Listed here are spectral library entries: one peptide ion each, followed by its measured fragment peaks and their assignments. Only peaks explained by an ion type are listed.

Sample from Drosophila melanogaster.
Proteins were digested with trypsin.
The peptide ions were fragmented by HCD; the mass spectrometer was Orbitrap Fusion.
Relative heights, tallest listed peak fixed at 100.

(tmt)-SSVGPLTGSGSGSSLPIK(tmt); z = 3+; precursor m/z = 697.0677
Masse 145.061, Int. 5 = int(GS) | Masse 155.081, Int. 4 = int(GP) | Masse 230.169, Int. 20 = whole tag | Masse 293.710, Int. 10 = y3^2+
Masse 317.201, Int. 4 = b1 | Masse 376.275, Int. 35 = y1 | Masse 404.235, Int. 4 = b2 | Masse 475.306, Int. 6 = a3
Masse 489.359, Int. 20 = y2 | Masse 503.302, Int. 12 = b3 | Masse 560.324, Int. 41 = b4 | Masse 586.412, Int. 100 = y3
Masse 699.497, Int. 8 = y4 | Masse 742.466, Int. 20 = a6 | Masse 770.458, Int. 31 = b6 | Masse 786.528, Int. 5 = y5
Masse 853.497, Int. 5 = b7-H2O | Masse 871.508, Int. 16 = b7 | Masse 873.560, Int. 6 = y6 | Masse 928.529, Int. 9 = b8
Masse 1015.561, Int. 5 = b9 | Masse 1072.584, Int. 7 = b10 | Masse 1372.693, Int. 5 = b14-H2O
Confidence in the match: 0.99